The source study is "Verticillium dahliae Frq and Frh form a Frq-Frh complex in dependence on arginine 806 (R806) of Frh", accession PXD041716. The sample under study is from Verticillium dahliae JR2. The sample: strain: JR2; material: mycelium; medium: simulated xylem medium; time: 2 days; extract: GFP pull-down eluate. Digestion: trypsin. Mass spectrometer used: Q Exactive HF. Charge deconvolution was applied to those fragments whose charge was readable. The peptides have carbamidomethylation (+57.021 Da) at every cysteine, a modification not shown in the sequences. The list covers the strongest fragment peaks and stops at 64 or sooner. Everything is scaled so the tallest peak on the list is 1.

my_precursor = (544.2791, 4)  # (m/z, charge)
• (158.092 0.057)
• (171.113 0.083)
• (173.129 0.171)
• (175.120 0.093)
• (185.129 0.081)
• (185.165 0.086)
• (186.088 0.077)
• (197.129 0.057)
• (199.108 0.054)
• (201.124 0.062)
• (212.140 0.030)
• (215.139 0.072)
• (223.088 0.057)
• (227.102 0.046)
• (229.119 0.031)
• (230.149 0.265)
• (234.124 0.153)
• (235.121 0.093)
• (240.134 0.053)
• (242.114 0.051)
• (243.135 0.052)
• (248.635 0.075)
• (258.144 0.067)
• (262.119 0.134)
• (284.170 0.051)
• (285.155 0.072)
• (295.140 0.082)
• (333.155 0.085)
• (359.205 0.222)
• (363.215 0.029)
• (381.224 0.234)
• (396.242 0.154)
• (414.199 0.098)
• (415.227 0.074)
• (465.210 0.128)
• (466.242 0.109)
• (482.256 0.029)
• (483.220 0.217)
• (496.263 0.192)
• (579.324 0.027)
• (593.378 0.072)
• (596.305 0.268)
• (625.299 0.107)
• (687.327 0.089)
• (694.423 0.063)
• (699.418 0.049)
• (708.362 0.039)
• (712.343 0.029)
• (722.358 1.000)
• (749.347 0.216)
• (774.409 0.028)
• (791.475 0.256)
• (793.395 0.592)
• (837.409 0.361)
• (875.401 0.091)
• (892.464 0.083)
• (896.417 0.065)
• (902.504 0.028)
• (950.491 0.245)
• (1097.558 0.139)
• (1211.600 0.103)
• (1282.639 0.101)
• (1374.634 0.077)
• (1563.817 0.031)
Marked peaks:
- 158.092: y1-NH3
- 171.113: int. AV
- 175.120: y1
- 186.088: int. NA
- 199.108: int. PE-CO
- 215.139: int. LE-CO
- 227.102: int. PE
- 234.124: int. FN-CO
- 235.121: int. HP
- 243.135: int. LE
- 248.635: y4++
- 262.119: int. FN
- 285.155: int. NAV
- 333.155: int. FNA
- 359.205: y3
- 466.242: b4
- 482.256: y9++
- 496.263: y4
- 579.324: b5
- 625.299: y5
- 708.362: b6
- 722.358: y6
- 793.395: y7
- 837.409: b7
- 892.464: y8
- 950.491: b8
- 1097.558: b9
- 1211.600: b10
- 1282.639: b11
Call: KAEHLEEIFNAVAPEHPSR
ID confidence: 99%
Precursor mass error: -2.0 ppm | Cleavages seen: 14 of 18 | Protein match: Uncharacterized protein (VDGE_30297, A0A444RUP2) | Residues: 80-98 | Neutral mass: 2173.087 Da